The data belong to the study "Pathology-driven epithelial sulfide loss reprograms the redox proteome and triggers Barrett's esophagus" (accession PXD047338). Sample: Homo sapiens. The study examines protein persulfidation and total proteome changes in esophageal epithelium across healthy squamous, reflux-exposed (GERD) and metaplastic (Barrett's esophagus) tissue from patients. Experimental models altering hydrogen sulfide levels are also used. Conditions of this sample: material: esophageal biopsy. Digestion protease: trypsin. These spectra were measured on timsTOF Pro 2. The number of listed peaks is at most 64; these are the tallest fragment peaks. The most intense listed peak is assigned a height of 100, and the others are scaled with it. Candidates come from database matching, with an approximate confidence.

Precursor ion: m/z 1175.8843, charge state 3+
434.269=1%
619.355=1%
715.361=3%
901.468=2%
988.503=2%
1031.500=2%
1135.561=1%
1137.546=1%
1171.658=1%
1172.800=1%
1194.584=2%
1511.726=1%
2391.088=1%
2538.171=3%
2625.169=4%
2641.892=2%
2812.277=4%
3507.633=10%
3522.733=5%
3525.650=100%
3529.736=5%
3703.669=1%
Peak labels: 434.269 [y(4)], 715.361 [b(6)], 901.468 [y(9)], 988.503 [y(10)], 1135.561 [y(11)], 2391.088 [b(21)], 2538.171 [b(22)], 2625.169 [b(23)], 3525.650 [precursor]
Peptide matches:
  ESKEQLPPM(+15.99)SEDFLLDALSEDFSGPQNASSLK 60%
  anything else 40%
Precursor neutral mass: 3524.631 Da